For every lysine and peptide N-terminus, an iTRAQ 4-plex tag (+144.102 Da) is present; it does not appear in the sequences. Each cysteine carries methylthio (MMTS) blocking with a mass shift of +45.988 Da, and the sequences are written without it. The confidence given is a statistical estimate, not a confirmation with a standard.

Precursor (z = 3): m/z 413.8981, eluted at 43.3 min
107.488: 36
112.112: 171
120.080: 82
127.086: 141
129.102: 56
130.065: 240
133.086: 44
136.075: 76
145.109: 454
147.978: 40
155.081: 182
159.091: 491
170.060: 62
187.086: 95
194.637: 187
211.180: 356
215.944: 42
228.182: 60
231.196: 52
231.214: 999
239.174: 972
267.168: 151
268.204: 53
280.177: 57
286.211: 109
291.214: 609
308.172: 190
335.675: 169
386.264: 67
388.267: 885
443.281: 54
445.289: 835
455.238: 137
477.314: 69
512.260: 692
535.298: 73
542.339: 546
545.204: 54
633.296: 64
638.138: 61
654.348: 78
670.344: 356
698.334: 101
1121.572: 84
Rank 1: YFGWPGPK
Confidence: confident
Competing matches: n/a
Chemical formula: C57[13C]6H86N12[15N]2O12; Mass error: +2.7 ppm; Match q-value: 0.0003; Neutral mass: 1238.672 Da
Peaks accounted for:
m/z 388.27: y2
m/z 445.29: y3
m/z 512.26: b3
m/z 291.21: y1
m/z 542.34: y4
m/z 159.09: immonium W
m/z 145.11: tag ion
m/z 670.34: a4
m/z 308.17: b1
m/z 194.64: y2++
m/z 155.08: internal PG
m/z 127.09: internal PG-CO
m/z 455.24: b2
m/z 698.33: b4
m/z 120.08: immonium F
m/z 136.08: immonium Y
m/z 280.18: a1

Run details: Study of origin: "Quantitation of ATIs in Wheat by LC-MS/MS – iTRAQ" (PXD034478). The study covers Triticum aestivum and Triticum turgidum subsp. durum. The sample: material: wholemeal flour (grain); extract: total extractable protein (50% 1-propanol, Tris-HCl, DTT), tryptic peptides; itraq mix: control cultivar (114, 116) and ATI-silenced line (115, 117). Digestion was done with trypsin. Measurements were performed with Q Exactive HF as the instrument.